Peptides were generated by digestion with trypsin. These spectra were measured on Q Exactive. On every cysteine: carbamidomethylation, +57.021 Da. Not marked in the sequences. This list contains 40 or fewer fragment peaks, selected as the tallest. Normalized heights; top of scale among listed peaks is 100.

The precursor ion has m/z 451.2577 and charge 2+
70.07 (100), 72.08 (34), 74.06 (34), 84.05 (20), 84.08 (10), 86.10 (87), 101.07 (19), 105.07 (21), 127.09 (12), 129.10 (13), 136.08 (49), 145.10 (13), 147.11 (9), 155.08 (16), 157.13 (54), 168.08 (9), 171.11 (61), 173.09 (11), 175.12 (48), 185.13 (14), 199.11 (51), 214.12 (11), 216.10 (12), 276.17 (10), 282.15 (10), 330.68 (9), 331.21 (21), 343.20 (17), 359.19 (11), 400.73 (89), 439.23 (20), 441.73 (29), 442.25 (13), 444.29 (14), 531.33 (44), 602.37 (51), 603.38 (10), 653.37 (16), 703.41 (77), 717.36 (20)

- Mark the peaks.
  imm(P) = 70.07, imm(V) = 72.08, a1 = 74.06, imm(L/I) = 86.10, internal TA-CO = 145.10, internal TA-H2O = 155.08, a2 = 171.11, internal TA = 173.09, y1 = 175.12, b2 = 199.11, b3-H2O = 282.15, y3 = 331.21, y7-H2O 2+ = 343.20, y8 2+ = 400.73, y4 = 444.29, y5 = 531.33, y6 = 602.37, y7 = 703.41

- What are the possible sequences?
  1. TPTASIGVR (99%)

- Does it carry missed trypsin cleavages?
  Count: 0.

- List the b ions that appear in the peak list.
  b2.

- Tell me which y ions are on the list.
  y1, y3, y4, y5, y6, y7 and y8.

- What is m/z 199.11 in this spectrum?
  Identity of m/z 199.11: b2 - the first 2 residues (TP), charge 1+.